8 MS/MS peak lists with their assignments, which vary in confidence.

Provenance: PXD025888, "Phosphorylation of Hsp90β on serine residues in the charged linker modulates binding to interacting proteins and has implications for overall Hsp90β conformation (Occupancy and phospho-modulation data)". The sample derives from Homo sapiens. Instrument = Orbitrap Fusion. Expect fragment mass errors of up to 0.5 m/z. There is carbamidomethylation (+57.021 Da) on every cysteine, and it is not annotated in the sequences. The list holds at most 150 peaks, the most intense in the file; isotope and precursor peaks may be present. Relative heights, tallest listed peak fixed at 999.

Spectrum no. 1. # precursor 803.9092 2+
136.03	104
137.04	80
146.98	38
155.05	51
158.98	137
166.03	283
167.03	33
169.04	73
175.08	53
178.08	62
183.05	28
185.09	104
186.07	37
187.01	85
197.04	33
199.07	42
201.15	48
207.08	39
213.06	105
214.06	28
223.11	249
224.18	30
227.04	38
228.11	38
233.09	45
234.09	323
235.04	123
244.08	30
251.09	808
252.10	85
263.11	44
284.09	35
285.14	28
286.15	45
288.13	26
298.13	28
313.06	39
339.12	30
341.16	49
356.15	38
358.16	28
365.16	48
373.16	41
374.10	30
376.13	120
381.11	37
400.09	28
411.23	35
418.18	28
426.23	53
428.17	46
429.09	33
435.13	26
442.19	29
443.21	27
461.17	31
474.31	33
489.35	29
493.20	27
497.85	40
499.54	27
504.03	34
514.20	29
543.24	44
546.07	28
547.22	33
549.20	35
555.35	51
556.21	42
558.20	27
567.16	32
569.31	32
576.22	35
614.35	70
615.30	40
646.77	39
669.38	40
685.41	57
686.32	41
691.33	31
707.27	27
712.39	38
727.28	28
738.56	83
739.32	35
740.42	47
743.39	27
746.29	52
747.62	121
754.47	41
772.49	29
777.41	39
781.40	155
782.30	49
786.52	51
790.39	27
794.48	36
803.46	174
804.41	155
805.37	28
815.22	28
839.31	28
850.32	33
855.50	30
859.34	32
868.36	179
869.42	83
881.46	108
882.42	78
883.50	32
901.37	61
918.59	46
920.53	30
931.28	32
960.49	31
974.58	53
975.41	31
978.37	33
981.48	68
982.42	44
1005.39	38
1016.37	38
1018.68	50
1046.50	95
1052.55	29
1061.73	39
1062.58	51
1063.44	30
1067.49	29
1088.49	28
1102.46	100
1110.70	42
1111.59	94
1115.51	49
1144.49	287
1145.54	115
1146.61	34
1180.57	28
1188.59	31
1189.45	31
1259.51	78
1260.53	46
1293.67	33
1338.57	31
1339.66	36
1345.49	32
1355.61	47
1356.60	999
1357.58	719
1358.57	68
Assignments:
y1 +R[Label:13C(6)15N(4)]	185.09
y2 +Q	313.06
y3 +I	426.23
y4 +E	555.35
y6 +PE	781.40
y7 +S	868.36
y8 +L	981.48
y9 +Y	1144.49
y10 +D	1259.51
y11 +P	1356.60
y12++ +H	747.62
b2 +LH	251.09
b9	1052.55
y11-H2O	1338.57
y12-H2O++	738.56
b2-H2O	233.09
b2-NH3	234.09
a2	223.11
Imm-Y	136.03
y6 iso1	782.30
y7 iso1	869.42
y8 iso1	982.42
y9 iso1	1145.54
y10 iso1	1260.53
y11 iso1	1357.58
Plausible peptides:
- LHPDYLSPEEIQR[Label:13C(6)15N(4)] [high]

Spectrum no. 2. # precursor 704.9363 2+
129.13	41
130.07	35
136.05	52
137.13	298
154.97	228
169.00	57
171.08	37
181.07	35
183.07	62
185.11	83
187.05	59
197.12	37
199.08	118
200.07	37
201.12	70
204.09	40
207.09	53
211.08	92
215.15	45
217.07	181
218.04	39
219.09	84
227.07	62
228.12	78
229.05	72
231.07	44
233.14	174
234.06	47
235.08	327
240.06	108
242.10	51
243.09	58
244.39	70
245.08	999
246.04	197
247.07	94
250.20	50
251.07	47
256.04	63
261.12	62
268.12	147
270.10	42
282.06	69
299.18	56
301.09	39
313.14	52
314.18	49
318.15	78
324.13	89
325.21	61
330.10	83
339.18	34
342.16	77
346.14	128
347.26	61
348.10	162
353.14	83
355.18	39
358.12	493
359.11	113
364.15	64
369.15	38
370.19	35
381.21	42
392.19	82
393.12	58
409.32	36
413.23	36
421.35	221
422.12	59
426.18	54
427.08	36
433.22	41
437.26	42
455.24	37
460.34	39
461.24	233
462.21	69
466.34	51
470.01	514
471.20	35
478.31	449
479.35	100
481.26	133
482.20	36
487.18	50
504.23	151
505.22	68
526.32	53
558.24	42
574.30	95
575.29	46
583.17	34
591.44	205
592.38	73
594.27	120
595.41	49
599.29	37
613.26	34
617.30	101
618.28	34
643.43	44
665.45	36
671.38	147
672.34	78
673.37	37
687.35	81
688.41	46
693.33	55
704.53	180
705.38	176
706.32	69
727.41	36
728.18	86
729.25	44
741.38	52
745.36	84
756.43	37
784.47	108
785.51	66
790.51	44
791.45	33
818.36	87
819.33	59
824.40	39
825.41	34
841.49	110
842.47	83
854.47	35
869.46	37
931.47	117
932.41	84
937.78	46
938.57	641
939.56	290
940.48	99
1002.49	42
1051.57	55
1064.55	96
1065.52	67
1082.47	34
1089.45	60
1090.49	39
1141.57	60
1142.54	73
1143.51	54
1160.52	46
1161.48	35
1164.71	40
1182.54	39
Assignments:
y1 +K[Label:13C(6)15N(2)]	154.97
y2 +L	268.12
y3 +L	381.21
y4 +P	478.31
y5 +L	591.44
y7 +HI	841.49
y7++	421.35
y8 +P	938.57
y8++	470.01
y10 +LL	1164.71
b2 +DE	245.08
b3 +L	358.12
b7	818.36
b8 +L	931.47
b10 +PL	1141.57
y1-H2O	137.13
y2-H2O	250.20
y4-H2O	460.34
y4-NH3	461.24
b2-H2O	227.07
b6-H2O	687.35
a2	217.07
a3	330.10
b6++ or y6++	353.14
b3 iso1	359.11
y4-NH3 iso1	462.21
y4 iso1	479.35
y5 iso1	592.38
b6-H2O iso1	688.41
b7 iso1	819.33
b8 iso1	932.41
y8 iso1	939.56
Plausible peptides:
- DELLPHILPLLK[Label:13C(6)15N(2)] [high]

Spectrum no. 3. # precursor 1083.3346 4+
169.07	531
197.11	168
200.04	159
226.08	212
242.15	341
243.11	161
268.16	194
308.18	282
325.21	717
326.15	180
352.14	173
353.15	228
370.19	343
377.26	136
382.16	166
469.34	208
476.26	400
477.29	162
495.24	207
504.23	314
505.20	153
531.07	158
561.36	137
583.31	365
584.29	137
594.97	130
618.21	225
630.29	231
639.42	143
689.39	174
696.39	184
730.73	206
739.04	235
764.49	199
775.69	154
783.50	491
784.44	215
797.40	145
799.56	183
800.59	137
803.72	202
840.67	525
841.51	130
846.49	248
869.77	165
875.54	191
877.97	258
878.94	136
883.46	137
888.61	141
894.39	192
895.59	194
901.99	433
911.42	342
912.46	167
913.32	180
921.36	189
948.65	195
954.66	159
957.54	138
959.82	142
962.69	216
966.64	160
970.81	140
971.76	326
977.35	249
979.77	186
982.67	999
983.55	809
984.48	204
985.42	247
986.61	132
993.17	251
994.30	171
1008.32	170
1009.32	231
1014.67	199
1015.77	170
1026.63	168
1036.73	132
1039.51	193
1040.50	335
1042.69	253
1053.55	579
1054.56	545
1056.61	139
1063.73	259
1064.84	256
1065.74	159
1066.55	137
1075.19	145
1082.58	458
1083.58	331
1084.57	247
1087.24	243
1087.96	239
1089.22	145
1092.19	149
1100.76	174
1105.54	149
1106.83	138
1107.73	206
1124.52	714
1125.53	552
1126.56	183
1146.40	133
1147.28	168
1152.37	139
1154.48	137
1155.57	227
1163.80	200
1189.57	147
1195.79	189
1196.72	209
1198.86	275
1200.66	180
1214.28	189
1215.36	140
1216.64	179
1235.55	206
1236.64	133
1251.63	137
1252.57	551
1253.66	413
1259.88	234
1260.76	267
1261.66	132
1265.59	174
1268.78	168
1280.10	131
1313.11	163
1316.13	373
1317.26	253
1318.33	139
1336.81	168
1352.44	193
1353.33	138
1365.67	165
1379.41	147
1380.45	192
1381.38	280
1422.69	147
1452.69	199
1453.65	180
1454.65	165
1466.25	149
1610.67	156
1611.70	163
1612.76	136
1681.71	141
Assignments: no assignments
Plausible peptides: unassigned

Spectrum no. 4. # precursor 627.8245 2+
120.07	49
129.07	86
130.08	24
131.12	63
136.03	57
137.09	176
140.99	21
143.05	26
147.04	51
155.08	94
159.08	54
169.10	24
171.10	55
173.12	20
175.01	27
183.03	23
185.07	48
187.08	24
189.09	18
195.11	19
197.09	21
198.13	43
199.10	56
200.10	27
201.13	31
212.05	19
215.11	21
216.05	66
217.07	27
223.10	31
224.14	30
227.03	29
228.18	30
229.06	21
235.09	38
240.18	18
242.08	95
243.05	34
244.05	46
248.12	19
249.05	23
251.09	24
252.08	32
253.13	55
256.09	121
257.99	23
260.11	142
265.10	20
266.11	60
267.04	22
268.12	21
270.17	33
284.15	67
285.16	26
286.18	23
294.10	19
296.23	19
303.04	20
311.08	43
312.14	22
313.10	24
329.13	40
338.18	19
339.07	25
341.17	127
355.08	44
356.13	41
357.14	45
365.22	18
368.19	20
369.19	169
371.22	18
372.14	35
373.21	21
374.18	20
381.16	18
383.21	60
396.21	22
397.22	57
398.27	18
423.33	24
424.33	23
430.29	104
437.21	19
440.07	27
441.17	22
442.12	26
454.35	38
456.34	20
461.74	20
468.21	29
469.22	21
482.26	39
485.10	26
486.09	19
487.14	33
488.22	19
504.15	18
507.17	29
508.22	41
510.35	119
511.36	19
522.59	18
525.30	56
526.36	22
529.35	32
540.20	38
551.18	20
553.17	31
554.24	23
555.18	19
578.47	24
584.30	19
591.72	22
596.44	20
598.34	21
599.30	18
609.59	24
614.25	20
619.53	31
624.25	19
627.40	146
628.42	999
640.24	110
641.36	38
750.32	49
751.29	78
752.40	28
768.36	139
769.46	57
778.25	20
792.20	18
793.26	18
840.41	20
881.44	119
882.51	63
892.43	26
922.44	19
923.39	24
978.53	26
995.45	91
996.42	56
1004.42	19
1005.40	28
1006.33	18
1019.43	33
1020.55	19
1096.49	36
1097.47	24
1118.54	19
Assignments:
y1 +K[Label:13C(6)15N(2)]	155.08
y2 +E	284.15
y3 +L	397.22
y4 +Q	525.30
y5 +D	640.24
y6 +Q	768.36
y7 +L	881.44
y8 +N	995.45
y9 +T	1096.49
b2 +AS	159.08
b3 +T	260.11
b4 +N	374.18
b5 +L	487.14
y1-H2O	137.09
y4-NH3	508.22
b2-H2O	140.99
b3-H2O	242.08
b4-NH3	357.14
a2	131.12
y3 iso1	398.27
y4 iso1	526.36
y5 iso1	641.36
y6 iso1	769.46
y7 iso1	882.51
y8 iso1	996.42
y9 iso1	1097.47
Plausible peptides:
- ASTNLQDQLEK[Label:13C(6)15N(2)] [high]

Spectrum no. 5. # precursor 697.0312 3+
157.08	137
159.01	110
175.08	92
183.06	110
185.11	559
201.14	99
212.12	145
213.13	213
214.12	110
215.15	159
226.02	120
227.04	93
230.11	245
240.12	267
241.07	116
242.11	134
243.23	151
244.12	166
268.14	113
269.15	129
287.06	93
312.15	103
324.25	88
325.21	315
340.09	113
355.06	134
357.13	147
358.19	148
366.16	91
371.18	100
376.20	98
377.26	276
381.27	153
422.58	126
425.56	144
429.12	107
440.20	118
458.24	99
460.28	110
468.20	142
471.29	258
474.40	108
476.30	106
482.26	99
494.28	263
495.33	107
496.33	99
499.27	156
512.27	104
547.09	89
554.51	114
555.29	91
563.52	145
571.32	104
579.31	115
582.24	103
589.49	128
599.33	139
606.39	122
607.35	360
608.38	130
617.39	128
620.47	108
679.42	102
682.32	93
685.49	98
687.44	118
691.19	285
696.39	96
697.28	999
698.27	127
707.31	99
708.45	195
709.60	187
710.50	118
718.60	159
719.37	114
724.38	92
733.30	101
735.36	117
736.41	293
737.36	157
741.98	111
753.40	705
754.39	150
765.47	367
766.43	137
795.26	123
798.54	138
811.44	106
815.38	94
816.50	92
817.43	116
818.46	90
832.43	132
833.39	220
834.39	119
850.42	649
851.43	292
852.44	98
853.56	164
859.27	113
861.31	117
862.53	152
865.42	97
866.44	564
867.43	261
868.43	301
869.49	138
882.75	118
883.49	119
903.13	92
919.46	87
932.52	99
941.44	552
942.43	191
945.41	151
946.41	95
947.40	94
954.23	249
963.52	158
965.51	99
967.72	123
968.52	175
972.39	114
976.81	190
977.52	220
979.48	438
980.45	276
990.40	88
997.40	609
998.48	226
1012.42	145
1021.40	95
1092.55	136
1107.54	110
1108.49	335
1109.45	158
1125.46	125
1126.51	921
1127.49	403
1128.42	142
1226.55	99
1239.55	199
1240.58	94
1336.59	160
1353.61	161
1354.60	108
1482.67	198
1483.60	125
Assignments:
y2 +LK[Label:13C(6)15N(2)]	268.14
y3 +G	325.21
y4 +D	440.20
y5 +R[Label:13C(6)15N(4)]	606.39
y6 +F	753.40
y7 +D	868.43
y8 +E	997.40
y9 +E	1126.51
y10 +I	1239.55
y10++	620.47
y11 +N	1353.61
y12 +E	1482.67
y12++	741.98
y13++ +I	798.54
y14++ +Q	862.53
y16++ +GT	941.44
b4	366.16
b5 +Q	494.28
b6 +I	607.35
b7 +E	736.41
b8 +N	850.42
b9 +I	963.52
b9++	482.26
b10 +E	1092.55
b12 +ED	1336.59
y6-H2O	735.36
y8-H2O	979.48
b8-H2O	832.43
b8-NH3	833.39
p-H2O+++	691.19
b5 iso1	495.33
b6 iso1	608.38
b7 iso1	737.36
y6 iso1	754.39
b8-NH3 iso1	834.39
y7 iso1	869.49
y8 iso1	998.48
y9 iso1	1127.49
y10 iso1	1240.58
y11 iso1	1354.60
Plausible peptides:
- K[Label:13C(6)15N(2)]AGTQIENIEEDFR[Label:13C(6)15N(4)]DGLK[Label:13C(6)15N(2)] [high]

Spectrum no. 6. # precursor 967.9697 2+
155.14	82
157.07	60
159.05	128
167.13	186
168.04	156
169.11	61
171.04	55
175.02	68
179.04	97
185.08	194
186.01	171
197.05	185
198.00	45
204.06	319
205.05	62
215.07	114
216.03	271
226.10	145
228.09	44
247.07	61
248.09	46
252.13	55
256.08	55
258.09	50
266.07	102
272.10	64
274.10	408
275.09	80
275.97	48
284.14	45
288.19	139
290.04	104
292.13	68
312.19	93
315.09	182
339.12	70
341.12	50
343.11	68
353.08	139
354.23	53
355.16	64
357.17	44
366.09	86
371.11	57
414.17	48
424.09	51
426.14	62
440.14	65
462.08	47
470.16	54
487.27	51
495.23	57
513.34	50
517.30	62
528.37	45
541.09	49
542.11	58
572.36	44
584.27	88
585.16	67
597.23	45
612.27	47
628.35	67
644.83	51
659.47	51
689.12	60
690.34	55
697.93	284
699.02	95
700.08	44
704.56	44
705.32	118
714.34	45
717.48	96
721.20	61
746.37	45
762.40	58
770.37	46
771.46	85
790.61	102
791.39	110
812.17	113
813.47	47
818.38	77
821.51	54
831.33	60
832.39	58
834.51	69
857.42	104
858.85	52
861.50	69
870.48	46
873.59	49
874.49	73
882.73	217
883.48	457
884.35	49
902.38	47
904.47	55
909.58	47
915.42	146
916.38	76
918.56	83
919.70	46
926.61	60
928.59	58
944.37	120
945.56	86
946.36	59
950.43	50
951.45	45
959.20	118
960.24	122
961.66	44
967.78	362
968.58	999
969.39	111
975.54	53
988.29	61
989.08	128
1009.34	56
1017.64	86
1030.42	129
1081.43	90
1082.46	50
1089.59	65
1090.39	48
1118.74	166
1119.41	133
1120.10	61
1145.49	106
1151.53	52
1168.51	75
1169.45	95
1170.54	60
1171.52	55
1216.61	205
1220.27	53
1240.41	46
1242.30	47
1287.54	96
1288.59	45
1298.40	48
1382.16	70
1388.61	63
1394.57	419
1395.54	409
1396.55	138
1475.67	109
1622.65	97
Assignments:
y1 +K[Label:13C(6)15N(2)]	155.14
y2 +A	226.10
y3 +L	339.12
y4 +S	426.14
y6 +SA	584.27
y8 +AD	770.37
y9 +S	857.42
y10 +S	944.37
y11 +H	1081.43
y12 +S	1168.51
y14 +PE	1394.57
y14++	697.93
y17++ +PSW	882.73
b2 +VA	171.04
b4 +PS	355.16
a5	513.34
p-H2O++	959.20
Imm-W	159.05
y10 iso1	945.56
y11 iso1	1082.46
y14 iso1	1395.54
Plausible peptides:
- VAPSWPESHSSADSASLAK[Label:13C(6)15N(2)] [high]

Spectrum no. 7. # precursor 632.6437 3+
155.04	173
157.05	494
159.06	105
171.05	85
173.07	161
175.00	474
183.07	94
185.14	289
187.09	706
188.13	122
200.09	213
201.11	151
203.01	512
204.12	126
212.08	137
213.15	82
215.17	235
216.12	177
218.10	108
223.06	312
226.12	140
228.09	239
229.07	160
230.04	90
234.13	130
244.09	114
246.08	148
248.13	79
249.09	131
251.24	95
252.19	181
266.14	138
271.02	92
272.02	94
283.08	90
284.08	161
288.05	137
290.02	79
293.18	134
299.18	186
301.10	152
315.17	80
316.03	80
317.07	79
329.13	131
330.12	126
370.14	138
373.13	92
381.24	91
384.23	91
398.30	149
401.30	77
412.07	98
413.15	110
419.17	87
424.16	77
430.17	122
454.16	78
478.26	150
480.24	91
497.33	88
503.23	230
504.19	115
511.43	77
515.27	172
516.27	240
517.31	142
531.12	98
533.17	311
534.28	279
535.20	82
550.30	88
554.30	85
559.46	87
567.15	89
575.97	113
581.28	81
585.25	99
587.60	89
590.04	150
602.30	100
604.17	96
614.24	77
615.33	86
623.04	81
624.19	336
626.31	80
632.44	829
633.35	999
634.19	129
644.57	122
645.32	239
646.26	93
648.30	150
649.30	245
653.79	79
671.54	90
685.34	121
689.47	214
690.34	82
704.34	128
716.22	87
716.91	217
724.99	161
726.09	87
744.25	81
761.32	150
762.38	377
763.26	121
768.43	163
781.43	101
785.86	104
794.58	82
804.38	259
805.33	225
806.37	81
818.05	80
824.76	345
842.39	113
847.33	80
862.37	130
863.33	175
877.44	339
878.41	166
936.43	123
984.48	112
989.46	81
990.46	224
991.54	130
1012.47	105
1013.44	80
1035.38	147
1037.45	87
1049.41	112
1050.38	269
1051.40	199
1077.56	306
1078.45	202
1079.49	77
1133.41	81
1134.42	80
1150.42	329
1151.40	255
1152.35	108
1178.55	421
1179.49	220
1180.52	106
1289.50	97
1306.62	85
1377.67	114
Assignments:
y1 +K[Label:13C(6)15N(2)]	155.04
y2 +E	284.08
y3 +N	398.30
y4 +K[Label:13C(6)15N(2)]	534.28
y5 +D	649.30
y6 +I	762.38
y7 +D	877.44
y8 +L	990.46
y9 +S	1077.56
y10 +T	1178.55
y11 +Q	1306.62
y11++	653.79
y12 +A	1377.67
y12++	689.47
y13++ +A	724.99
y15++ +GT	804.38
y16++ +S	847.33
b2 +SD	203.01
b3 +S	290.02
b13++	624.19
y2-H2O	266.14
b3-H2O	272.02
a2	175.00
y4 iso1	535.20
y6 iso1	763.26
y7 iso1	878.41
y8 iso1	991.54
y9 iso1	1078.45
y10 iso1	1179.49
Plausible peptides:
- SDSGTAAQTSLDIDK[Label:13C(6)15N(2)]NEK[Label:13C(6)15N(2)] [high]

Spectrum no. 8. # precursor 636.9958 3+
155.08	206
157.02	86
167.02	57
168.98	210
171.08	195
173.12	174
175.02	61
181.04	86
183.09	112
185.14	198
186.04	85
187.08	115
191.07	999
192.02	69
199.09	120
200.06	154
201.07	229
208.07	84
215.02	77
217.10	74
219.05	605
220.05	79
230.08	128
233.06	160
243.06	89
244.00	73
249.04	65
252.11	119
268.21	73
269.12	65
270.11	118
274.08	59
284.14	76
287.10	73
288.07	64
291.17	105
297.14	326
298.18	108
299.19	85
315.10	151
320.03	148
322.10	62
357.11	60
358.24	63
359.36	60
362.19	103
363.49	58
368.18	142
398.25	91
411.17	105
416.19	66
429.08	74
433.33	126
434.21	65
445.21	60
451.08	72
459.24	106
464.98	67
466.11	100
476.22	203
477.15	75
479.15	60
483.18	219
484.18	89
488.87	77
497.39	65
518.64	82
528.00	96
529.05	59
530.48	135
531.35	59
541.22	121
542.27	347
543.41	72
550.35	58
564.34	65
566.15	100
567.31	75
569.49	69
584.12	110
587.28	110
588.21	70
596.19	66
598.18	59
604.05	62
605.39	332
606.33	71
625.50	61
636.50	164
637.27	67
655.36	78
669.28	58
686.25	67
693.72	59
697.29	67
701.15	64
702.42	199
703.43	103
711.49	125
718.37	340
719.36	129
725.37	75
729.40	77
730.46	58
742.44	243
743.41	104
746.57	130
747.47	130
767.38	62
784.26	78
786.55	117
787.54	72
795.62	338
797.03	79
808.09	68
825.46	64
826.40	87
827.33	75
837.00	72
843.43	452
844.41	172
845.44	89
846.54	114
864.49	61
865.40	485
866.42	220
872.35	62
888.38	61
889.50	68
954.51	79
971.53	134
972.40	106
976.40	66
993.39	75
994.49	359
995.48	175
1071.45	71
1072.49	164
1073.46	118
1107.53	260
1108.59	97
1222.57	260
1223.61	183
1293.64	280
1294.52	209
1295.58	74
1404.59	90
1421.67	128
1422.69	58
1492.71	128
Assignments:
y1 +K[Label:13C(6)15N(2)]	155.08
y2 +K[Label:13C(6)15N(2)]	291.17
y3 +A	362.19
y4 +N	476.22
y5 +E	605.39
y6 +L	718.37
y7 +F	865.40
y7++	433.33
y8 +E	994.49
y9 +L	1107.53
y10 +D	1222.57
y11 +A	1293.64
y12 +Q	1421.67
y12++	711.49
y13 +A	1492.71
y14++ +P	795.62
b2 +SM	219.05
b3 +T	320.03
b11++	596.19
y4-NH3	459.24
y14-H2O++	786.55
b6-H2O	598.18
b7-H2O	669.28
b8-H2O	784.26
a2	191.07
y5-H2O or b11-H2O++	587.28
y4 iso1	477.15
y5 iso1	606.33
y6 iso1	719.36
y7 iso1	866.42
y8 iso1	995.48
y9 iso1	1108.59
y10 iso1	1223.61
y11 iso1	1294.52
y12 iso1	1422.69
Plausible peptides:
- SMTPAQADLEFLENAK[Label:13C(6)15N(2)]K[Label:13C(6)15N(2)] [high]